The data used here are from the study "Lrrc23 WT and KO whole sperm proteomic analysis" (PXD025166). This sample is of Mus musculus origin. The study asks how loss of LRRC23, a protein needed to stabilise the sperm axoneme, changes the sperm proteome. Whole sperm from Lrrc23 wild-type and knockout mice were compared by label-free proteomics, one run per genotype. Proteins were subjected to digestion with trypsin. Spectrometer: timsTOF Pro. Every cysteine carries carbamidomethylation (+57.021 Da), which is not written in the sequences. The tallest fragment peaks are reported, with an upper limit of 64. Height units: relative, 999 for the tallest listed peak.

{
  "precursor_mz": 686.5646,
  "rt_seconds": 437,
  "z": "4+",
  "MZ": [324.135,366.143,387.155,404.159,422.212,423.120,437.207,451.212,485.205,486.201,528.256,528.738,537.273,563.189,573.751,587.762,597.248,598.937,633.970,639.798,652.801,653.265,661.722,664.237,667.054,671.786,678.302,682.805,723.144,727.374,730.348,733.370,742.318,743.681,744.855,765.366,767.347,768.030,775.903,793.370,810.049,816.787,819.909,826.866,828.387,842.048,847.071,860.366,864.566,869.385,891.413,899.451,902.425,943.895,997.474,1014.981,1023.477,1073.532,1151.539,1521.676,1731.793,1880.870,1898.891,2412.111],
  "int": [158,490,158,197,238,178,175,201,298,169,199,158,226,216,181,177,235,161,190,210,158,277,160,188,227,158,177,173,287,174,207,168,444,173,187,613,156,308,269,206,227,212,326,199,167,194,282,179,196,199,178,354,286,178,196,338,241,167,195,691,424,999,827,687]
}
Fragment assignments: 765.366 -> y6, 902.425 -> y7, 775.903 -> y13 2+, 1898.891 -> y16, 1023.477 -> y17 2+, 597.248 -> b5, 528.256 -> y9-NH3 2+, 1880.870 -> y16-H2O, 1014.981 -> y17-NH3 2+, 2412.111 -> y21-NH3
Likeliest peptide: WQQGN(-nh3)TFTCSVLHEGLHNHHTEK (15%); WQQ(-nh3)GNTFTCSVLHEGLHNHHTEK (15%); WQ(-nh3)QGNTFTCSVLHEGLHNHHTEK (10%)